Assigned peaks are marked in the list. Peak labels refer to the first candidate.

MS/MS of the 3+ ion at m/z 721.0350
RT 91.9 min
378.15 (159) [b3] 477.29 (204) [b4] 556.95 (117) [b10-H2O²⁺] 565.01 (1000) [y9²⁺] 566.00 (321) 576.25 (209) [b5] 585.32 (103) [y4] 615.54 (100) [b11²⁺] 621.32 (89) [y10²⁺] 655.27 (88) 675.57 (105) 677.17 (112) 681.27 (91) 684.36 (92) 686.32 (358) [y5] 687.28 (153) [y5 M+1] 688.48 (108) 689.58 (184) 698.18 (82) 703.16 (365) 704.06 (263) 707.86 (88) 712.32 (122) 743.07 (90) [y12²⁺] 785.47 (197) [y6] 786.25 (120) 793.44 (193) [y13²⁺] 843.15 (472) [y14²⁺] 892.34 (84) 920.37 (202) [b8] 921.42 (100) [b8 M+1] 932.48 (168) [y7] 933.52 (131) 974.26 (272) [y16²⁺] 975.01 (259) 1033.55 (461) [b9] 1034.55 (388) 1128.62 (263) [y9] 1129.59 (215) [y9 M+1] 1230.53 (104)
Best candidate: DVYVVTDQIPVFVTM(diox)FQK
Chance of being right: 85%
Competing matches: anything else 15%
Elemental formula: C100H153N21O30S; Monoisotopic mass: 2160.0813 Da; Error: +0.9 ppm; Matched intensity: 62%; Cleavages seen: 11 of 17; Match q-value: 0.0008; Source protein: Transmembrane glycoprotein NMB (GPNMB, Q14956); Residues: 228-245; Species: Homo sapiens; Neutral mass: 2160.083 Da

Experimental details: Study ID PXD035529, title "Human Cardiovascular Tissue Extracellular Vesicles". The sample: organism: Homo sapiens; material: carotid artery tissue extracellular vesicles. The enzyme used for digestion was trypsin. Recorded with CID fragmentation (instrument: Orbitrap Fusion Lumos). MS2 resolution: low (0.5 m/z tolerance).